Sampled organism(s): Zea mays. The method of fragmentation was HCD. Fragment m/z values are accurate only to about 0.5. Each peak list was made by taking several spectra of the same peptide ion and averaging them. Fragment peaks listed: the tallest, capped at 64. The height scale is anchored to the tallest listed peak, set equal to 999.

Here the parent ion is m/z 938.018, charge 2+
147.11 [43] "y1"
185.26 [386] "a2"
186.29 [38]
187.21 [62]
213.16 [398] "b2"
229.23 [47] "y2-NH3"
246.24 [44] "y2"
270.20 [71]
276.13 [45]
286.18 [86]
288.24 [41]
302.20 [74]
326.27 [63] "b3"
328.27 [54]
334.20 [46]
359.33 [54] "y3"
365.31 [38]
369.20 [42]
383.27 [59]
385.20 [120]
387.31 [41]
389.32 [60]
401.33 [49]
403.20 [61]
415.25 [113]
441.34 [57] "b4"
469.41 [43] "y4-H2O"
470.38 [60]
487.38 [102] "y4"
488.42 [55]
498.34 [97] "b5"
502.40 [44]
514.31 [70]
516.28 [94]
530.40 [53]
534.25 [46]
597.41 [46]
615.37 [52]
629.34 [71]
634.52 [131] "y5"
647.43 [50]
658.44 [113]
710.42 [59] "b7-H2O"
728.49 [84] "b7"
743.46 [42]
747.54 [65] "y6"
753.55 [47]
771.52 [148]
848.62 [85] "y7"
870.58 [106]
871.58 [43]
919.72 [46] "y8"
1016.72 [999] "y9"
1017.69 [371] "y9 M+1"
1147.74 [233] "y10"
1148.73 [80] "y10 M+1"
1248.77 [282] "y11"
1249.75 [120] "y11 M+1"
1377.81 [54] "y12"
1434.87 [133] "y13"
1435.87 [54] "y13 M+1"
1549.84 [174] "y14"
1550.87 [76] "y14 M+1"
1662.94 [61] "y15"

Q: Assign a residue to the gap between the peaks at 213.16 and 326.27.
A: Spacing 113.11 -> leucine or isoleucine (L/I), residue mass 113.08.

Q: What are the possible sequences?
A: LVIDGETMPATLFQLVK (prob. 99%)

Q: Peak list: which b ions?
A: b2, b3, b4, b5 and b7.